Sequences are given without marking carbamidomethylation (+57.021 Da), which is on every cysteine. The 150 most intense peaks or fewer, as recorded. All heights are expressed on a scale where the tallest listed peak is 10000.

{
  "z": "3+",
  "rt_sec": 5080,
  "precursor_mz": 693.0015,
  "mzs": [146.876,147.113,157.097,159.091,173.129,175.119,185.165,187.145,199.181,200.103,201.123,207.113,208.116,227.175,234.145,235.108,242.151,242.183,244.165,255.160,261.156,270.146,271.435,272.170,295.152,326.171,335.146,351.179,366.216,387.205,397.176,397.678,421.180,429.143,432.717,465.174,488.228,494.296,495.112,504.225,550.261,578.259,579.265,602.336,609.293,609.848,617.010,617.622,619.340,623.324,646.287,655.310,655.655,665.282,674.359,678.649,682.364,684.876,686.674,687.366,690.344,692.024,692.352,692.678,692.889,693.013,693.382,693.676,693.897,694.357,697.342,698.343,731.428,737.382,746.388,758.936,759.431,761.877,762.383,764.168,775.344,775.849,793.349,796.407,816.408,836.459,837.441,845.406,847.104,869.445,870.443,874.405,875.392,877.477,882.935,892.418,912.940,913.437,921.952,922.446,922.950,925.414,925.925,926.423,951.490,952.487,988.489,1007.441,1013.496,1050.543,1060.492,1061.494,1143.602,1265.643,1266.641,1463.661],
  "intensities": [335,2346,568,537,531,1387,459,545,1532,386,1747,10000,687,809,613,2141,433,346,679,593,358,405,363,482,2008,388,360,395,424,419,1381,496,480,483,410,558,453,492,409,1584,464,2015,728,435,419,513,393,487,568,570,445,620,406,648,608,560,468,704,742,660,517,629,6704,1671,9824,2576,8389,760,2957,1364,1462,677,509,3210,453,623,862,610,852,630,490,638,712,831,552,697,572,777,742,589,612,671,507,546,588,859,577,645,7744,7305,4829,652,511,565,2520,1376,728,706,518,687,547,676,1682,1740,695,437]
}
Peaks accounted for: a2 (207.113) | y16++ (921.952) | y16++ isotope (922.446) | y16++ 2nd isotope (922.950) | y6 (737.382) | y8 (951.490) | y1 (147.113) | b2 (235.108) | int PDN[+0.9840]HL (578.259) | y11 (1265.643) | y8 isotope (952.487) | int PDN[+0.9840]HL isotope (579.265) | y7 (836.459) | y11 isotope (1266.641) | a2 isotope (208.116) | y9 (1050.543) | y16-H2O++ isotope (913.437) | y2 (234.145) | y16-H2O++ (912.940) | int PDN[+0.9840]H (465.174) | y4 (494.296)
Candidates, best first:
1) AYPDN[+0.9840]HLSQVDVNELFSK (strong)
Modified residues: deamidation on N5; Molecular formula: C92H137N23O32; Cleavages seen: 9 of 17; Species: Homo sapiens; Neutral mass: 2075.983 Da

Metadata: Taxon: Homo sapiens. Sample details: strain: U2OS; treatment: hydroxyurea; time: 2 h; extract: His10-SUMO-2 conjugate purification (denaturing). The digest was prepared with trypsin. The spectra were recorded with HCD fragmentation.